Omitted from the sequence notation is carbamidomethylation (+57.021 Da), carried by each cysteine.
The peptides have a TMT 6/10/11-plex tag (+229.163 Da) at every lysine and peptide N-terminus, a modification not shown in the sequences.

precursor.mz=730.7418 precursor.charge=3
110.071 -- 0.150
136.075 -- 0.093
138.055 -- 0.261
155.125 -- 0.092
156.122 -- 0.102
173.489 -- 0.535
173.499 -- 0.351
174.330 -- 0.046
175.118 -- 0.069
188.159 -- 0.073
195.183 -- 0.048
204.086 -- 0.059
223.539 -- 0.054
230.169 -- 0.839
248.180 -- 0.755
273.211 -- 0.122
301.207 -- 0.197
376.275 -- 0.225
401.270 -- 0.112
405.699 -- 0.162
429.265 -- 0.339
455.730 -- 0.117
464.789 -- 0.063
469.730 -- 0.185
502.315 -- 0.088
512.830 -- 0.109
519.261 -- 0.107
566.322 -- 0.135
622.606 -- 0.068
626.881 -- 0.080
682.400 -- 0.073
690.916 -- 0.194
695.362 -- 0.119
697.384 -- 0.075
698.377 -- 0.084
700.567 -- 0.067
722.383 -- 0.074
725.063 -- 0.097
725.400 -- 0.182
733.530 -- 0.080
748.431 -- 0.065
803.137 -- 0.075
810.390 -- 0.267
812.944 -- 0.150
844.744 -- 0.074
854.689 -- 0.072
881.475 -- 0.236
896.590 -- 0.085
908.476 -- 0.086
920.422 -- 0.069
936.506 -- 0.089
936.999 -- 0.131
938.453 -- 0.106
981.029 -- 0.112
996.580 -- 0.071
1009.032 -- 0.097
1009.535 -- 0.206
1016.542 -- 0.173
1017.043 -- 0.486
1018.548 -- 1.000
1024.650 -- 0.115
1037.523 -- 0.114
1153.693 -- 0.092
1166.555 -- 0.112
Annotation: 376.275 y1 +K | 733.530 y2 +K | 896.590 y3 +Y | 1024.650 y4 +Q | 512.830 y4++ | 1153.693 y5 +E | 626.881 y6++ +V | 690.916 y7++ +Q | 748.431 y8++ +D | 812.944 y9++ +E | 881.475 y10++ +H | 301.207 b1 +A | 429.265 b2 +Q | 566.322 b3 +H | 695.362 b4 +E | 810.390 b5 +D | 405.699 b5++ | 938.453 b6 +Q | 469.730 b6++ | 1037.523 b7 +V | 519.261 b7++ | 1166.555 b8 +E | 682.400 y7-NH3++ | 936.506 y11-H2O++ | 936.999 y11-NH3++ | 273.211 a1 | 401.270 a2 | 725.063 p-NH3+++ | 110.071 Imm-H | 136.075 Imm-Y | 230.169 cleaved tag | 725.400 p-NH3+++ isotope
Sequences that fit:
1. AQHEDQVEQYKK, probability 99%
Mods: only the fixed ones | Elemental formula: C88[13C]12H159N22[15N]3O29 | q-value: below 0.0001 | Precursor neutral mass: 2189.204 Da

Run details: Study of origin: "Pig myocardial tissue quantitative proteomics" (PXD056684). Sample: Sus scrofa domesticus. Conditions of this sample: strain: Large White; material: myocardial tissue. Proteolysis: trypsin. Run on Orbitrap Fusion, fragmented with HCD.